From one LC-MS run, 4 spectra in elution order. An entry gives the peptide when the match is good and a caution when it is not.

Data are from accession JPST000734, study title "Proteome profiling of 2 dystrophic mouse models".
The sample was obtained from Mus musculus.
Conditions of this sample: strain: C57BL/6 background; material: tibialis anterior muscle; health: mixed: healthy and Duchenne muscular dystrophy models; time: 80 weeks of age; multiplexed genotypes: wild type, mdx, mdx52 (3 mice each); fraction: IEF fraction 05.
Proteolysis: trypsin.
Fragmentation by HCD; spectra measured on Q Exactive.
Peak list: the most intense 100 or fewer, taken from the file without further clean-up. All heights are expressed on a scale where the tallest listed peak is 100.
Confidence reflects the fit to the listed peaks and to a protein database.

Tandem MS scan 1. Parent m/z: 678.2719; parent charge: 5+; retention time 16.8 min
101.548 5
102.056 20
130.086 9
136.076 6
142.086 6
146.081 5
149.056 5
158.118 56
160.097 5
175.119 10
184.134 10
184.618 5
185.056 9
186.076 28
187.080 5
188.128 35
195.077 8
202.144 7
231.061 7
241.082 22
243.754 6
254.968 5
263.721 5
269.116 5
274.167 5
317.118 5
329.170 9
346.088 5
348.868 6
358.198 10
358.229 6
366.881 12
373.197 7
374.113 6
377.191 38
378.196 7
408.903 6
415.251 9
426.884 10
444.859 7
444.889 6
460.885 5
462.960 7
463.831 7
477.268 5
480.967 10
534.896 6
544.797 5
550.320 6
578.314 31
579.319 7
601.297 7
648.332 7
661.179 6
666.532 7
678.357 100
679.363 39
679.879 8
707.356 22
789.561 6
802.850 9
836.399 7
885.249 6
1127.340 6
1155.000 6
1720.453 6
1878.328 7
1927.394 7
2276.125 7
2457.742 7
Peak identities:
* 102.056 = immonium E
* 136.076 = immonium Y
* 175.119 = y1
* 358.229 = b1
* 415.251 = b2
* 550.320 = a3
* 578.314 = b3
* 579.319 = b3 13C
* 601.297 = y10++
* 648.332 = y5
* 679.363 = a4
* 707.356 = b4
* 836.399 = b5
ID: (+229.16)-QGYEEEEDDDDDDGDDDSTEHVHQAHR
Confidence: 0.90
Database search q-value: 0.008
Protein: Histidine-rich calcium-binding protein (Hrc, Q9WVE4)

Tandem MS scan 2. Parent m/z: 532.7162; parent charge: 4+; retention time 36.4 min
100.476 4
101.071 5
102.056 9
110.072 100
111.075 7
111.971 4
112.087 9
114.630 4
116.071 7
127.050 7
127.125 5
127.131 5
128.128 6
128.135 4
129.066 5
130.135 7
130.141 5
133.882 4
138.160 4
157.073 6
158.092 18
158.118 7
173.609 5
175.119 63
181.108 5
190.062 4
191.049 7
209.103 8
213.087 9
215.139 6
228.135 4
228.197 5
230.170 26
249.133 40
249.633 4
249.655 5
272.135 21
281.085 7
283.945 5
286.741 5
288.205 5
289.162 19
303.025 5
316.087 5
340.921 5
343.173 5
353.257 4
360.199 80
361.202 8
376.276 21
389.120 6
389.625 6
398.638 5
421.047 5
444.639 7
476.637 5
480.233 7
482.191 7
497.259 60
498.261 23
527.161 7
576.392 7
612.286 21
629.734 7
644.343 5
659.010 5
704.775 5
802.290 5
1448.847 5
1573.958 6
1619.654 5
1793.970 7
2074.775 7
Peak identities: no assignments
ID: not identified

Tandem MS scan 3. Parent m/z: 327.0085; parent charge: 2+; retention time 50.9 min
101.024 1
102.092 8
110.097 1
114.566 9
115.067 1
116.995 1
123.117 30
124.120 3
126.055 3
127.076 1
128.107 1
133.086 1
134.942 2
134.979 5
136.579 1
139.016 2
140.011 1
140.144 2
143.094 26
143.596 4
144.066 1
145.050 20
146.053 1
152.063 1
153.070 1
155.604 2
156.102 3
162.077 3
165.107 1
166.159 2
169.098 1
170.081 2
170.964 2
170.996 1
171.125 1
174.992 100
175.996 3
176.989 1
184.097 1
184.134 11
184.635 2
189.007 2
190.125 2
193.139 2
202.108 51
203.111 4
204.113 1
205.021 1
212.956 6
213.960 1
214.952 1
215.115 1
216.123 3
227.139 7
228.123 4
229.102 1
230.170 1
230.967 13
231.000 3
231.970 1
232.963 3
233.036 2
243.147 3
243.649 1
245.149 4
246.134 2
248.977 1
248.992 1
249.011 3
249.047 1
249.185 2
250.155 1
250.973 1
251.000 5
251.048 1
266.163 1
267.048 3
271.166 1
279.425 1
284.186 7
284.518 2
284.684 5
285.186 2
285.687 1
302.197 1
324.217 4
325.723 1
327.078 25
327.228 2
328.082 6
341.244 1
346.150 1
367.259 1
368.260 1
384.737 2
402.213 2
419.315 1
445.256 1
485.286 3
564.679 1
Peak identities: no assignments
ID: unassigned

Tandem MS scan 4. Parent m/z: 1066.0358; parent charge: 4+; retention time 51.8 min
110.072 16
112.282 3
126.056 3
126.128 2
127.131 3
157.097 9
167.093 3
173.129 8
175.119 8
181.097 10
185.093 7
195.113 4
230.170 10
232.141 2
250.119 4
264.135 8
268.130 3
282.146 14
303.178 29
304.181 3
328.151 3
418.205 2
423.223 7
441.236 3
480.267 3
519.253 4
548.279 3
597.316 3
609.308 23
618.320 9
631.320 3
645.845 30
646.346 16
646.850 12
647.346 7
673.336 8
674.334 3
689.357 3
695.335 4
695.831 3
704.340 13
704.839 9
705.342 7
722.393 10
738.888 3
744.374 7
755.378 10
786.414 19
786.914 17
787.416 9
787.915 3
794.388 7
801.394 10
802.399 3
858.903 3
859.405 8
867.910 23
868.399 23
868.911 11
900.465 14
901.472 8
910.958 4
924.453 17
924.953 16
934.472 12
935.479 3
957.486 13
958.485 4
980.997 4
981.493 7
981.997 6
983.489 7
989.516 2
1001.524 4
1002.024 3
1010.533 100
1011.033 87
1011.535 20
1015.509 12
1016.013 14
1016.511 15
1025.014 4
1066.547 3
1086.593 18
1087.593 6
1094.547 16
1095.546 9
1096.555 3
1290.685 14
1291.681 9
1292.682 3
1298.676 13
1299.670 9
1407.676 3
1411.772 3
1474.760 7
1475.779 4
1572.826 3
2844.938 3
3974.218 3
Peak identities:
* 110.072 = immonium H
* 126.128 = tag reporter
* 127.131 = tag reporter
* 157.097 = internal GV
* 175.119 = y1
* 185.093 = internal PS
* 195.113 = internal PP
* 230.170 = cleaved tag
* 232.141 = y2
* 264.135 = internal SPP-H2O
* 282.146 = internal SPP
* 303.178 = y3
* 304.181 = y3 13C
* 328.151 = internal EPT
* 418.205 = y4
* 423.223 = internal PPLD
* 441.236 = internal PTEI
* 519.253 = y5
* 597.316 = y11++
* 618.320 = y6
* 645.845 = y12++
* 646.346 = y12++ 13C
* 646.850 = y12++ 13C2
* 647.346 = y12++ 13C3
* 673.336 = b4
* 674.334 = b4 13C
* 689.357 = y13++
* 695.335 = b12-H2O++
* 695.831 = b12-H2O++ 13C
* 704.340 = b12++
* 704.839 = b12++ 13C
* 705.342 = b12++ 13C2
* 744.374 = b5
* 755.378 = y7
* 786.414 = y15++
* 786.914 = y15++ 13C
* 787.416 = y15++ 13C2
* 787.915 = y15++ 13C3
* 794.388 = b14-H2O++
* 801.394 = b6
* 802.399 = b6 13C
* 858.903 = b15-H2O++
* 859.405 = b15-NH3++
* 867.910 = b15++
* 900.465 = b7
* 901.472 = b7 13C
* 924.453 = b16++
* 924.953 = b16++ 13C
* 957.486 = b8
* 958.485 = b8 13C
* 980.997 = b17++
* 981.493 = b17++ 13C
* 981.997 = b17++ 13C2
* 983.489 = y9
* 1015.509 = b18-H2O++
* 1016.013 = b18-H2O++ 13C
* 1016.511 = b18-H2O++ 13C2
* 1066.547 = a9
* 1094.547 = b9
* 1095.546 = b9 13C
* 1096.555 = b9 13C2
* 1290.685 = y12
* 1291.681 = y12 13C
* 1292.682 = y12 13C2
* 1407.676 = b12
* 1474.760 = y14
ID: (+229.16)-AENEAGVGHPSEPTEILSIEDPTSPPSPPLDLHVTDAGR
Confidence: 0.99
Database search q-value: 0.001
Protein: Titin (Ttn, A2ASS6)